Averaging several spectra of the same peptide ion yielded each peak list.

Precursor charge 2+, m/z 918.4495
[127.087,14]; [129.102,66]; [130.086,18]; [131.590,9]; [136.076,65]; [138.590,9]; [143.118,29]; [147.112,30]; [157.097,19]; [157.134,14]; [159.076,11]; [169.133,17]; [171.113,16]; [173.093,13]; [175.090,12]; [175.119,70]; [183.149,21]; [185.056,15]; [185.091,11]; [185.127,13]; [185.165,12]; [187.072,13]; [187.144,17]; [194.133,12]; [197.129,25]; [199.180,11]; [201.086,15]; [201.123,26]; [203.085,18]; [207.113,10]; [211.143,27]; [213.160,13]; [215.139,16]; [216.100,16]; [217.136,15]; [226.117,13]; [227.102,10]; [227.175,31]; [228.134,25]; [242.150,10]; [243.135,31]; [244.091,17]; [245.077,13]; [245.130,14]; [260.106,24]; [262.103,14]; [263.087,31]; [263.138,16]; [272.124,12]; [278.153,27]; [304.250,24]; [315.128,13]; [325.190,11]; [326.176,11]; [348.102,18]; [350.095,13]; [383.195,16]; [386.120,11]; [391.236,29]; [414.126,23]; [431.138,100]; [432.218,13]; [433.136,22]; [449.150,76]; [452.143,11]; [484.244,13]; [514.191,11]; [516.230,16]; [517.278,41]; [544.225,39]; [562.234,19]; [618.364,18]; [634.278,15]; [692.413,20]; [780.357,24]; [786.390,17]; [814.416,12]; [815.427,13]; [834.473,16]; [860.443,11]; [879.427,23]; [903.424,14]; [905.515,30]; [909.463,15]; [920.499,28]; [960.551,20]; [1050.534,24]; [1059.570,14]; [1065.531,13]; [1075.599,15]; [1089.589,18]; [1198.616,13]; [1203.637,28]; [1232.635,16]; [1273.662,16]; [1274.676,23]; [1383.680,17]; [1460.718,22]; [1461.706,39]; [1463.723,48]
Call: C(+39.99)GFTLANEEVIN(+0.98)LLMK (75%); C(+39.99)GFTLAN(+0.98)EEVINLLMK (25%)
The doubt is over which residue is modified.
Protein: Histidinol-phosphate aminotransferase (hisC, P06986)
Position in protein: 223-238
Protein's organism: Escherichia coli
Peak labels, assuming the first:
| m/z | ion |
|---|---|
| 147.112 | y1 |
| 278.153 | y2 |
| 391.236 | y3 |
| 960.551 | y8 |
| 1089.589 | y9 |
| 1203.637 | y10 |
| 1274.676 | y11 |
| 348.102 | b3 |
| 449.150 | b4 |
| 562.234 | b5 |
| 129.102 | y1-H2O |
| 130.086 | y1-NH3 |
| 431.138 | b4-H2O |
| 544.225 | b5-H2O |
| 909.463 | precursor-H2O(2+) |
| 315.128 | int(ANE) |

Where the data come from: Sample organism: Escherichia coli. Fragmentation used: HCD.